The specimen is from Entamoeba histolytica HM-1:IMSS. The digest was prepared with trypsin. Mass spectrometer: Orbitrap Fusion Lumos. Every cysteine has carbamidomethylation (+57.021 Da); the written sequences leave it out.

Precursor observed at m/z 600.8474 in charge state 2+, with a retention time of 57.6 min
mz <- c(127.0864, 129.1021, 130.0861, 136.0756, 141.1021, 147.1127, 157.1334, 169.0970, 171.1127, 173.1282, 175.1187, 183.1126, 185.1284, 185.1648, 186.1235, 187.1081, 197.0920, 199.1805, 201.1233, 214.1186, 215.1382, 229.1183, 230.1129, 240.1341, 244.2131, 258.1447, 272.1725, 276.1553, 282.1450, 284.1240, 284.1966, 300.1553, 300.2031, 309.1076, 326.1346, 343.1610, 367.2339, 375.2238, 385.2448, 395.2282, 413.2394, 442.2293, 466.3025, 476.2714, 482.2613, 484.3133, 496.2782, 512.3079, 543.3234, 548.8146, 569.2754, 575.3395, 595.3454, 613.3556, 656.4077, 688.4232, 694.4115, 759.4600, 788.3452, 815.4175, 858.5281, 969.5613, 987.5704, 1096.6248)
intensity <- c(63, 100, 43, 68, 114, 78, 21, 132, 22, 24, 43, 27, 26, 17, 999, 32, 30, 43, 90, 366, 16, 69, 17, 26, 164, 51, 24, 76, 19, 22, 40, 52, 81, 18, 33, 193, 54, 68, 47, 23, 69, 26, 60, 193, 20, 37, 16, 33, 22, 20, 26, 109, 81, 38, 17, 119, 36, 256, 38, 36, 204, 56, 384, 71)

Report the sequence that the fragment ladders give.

The precursor's neutral mass is 1199.680 Da, given m/z 600.8474 and charge 2+.

Beginning at water plus a proton (19.018), read the y ions from the C-terminus:
y1 147.1127: +128.0949 = K
y2 276.1553: +129.0426 = E
y3 375.2238: +99.0685 = V
y4 476.2714: +101.0476 = T
y5 575.3395: +99.0681 = V
y6 688.4232: +113.0837 = L/I
y7 759.4600: +71.0368 = A
y8 858.5281: +99.0681 = V
y9 987.5704: +129.0423 = E
Subtracting the last y ion from MH+: 213.12 = a gap that may be G + R, or N + V (this step gives no order)

b ions, from the N-terminus, starting at a proton (1.007):
b2 214.1186: +213.1113 = a gap that may be G + R, or N + V (this step gives no order)
b3 343.1610: +129.0424 = E
b4 442.2293: +99.0683 = V

Sequence with mass gaps: (213.1113 Da)EVALVTVEK. Each L may be isoleucine.

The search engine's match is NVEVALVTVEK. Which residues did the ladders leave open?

- NV: calculated 213.111, observed 213.1113
Whole peptide: calculated 1199.676 Da, measured 1199.680.

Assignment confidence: 99%
Identified fragments: y1-H2O = 129.1021; y1-NH3 = 130.0861; y1 = 147.1127; internal AL-CO = 157.1334; internal VA = 171.1127; internal VT-CO = 173.1282; internal VT-H2O = 183.1126; internal AL = 185.1284; a2 = 186.1235; b2-NH3 = 197.0920; internal VT = 201.1233; b2 = 214.1186; internal VE = 229.1183; y2-H2O = 258.1447; y2 = 276.1553; internal EVA-H2O = 282.1450; internal VAL = 284.1966; internal EVA = 300.1553; b3-NH3 = 326.1346; b3 = 343.1610; y3 = 375.2238; internal ALVT = 385.2448; internal EVAL = 413.2394; b4 = 442.2293; y4 = 476.2714; y5 = 575.3395; y6 = 688.4232; y7 = 759.4600; y8 = 858.5281; y9-H2O = 969.5613; y9 = 987.5704